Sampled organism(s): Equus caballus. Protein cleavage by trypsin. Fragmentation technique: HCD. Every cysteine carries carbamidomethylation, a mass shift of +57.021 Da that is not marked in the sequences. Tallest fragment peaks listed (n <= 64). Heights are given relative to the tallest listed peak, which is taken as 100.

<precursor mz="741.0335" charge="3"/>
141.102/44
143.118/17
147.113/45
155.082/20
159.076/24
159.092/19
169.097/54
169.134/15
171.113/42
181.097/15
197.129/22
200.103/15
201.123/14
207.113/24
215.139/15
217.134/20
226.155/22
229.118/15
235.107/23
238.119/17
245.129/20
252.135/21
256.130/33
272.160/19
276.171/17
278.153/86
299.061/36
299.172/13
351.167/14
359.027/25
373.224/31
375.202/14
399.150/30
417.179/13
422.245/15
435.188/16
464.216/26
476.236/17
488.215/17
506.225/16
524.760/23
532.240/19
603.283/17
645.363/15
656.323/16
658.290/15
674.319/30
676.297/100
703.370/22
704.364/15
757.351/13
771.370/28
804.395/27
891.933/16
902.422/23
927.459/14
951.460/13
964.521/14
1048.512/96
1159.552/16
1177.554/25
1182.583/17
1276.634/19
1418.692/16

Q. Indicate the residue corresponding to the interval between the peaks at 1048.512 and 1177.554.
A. Observed 129.042, residue mass 129.043, matched to glutamate (E).

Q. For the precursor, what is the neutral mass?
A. Applying (m/z − 1.00728) × 3 yields 2220.079 Da.

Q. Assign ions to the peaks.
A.
| m/z | ion |
|---|---|
| 147.113 | y(1) |
| 278.153 | y(2) |
| 464.216 | y(4) |
| 676.297 | y(6) |
| 804.395 | y(7) |
| 951.460 | y(8) |
| 476.236 | y(8)++ |
| 1048.512 | y(9) |
| 524.760 | y(9)++ |
| 1177.554 | y(10) |
| 1276.634 | y(11) |
| 1418.692 | y(13) |
| 171.113 | b(2) |
| 272.160 | b(3) |
| 658.290 | y(6)-H2O |
| 1159.552 | y(10)-H2O |
| 927.459 | b(10)-H2O |
| 143.118 | a(2) |
| 141.102 | internal PA-CO |
| 159.076 | internal GT |
| 169.097 | internal PA |
| 201.123 | internal VE-CO |
| 207.113 | internal SF-CO |
| 217.134 | internal PF-CO |
| 226.155 | internal KP |
| 229.118 | internal VE |
| 235.107 | internal SF |
| 238.119 | internal GTP-H2O |
| 245.129 | internal PF |
| 256.130 | internal GTP |
| 276.171 | internal FK |
| 373.224 | internal PFK |
| 399.150 | internal PDAD |
| 435.188 | internal ASFE |
| 532.240 | internal PASFE |

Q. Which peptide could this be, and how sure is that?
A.
- LGTPASFEAAVEPFKPDADMK | very strong, 99%

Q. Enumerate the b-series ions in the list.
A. b2 and b3.